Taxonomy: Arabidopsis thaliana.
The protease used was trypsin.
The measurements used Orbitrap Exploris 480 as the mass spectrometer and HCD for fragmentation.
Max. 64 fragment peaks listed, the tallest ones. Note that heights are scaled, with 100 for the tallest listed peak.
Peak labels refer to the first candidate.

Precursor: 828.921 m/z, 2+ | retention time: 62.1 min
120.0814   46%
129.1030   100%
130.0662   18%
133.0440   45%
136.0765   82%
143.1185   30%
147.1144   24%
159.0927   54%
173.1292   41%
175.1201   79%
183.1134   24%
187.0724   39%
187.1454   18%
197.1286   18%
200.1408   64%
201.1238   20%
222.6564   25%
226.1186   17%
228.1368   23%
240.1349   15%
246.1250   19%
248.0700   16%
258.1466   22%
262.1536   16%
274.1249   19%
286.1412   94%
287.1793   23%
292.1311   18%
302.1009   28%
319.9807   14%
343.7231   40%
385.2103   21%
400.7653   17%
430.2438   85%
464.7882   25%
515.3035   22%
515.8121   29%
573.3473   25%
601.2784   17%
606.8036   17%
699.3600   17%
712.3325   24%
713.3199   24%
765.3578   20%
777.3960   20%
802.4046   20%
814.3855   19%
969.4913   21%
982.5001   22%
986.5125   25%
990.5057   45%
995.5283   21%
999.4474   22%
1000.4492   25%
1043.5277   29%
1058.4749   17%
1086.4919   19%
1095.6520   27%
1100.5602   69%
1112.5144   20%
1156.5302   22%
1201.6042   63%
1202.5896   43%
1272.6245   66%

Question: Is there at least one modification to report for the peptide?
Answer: Negative.

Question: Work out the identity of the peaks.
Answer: 175.1201 y1 +R, 430.2438 y4 +PTG, 986.5125 y9, 1043.5277 y10 +G, 1100.5602 y11 +G, 1201.6042 y12 +T, 187.0724 b2 +DA, 286.1412 b3 +V, 385.2103 b4 +V, 969.4913 y9-NH3, 258.1466 a3, 159.0927 immonium W

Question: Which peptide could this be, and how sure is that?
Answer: DAVVATGGPSWSVPTGR 99%

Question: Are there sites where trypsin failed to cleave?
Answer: Count: 0.

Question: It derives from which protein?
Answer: Peroxidase 30 (PER30, Q9LSY7), residues 132 to 148; it is shared, with other genes numbering 2.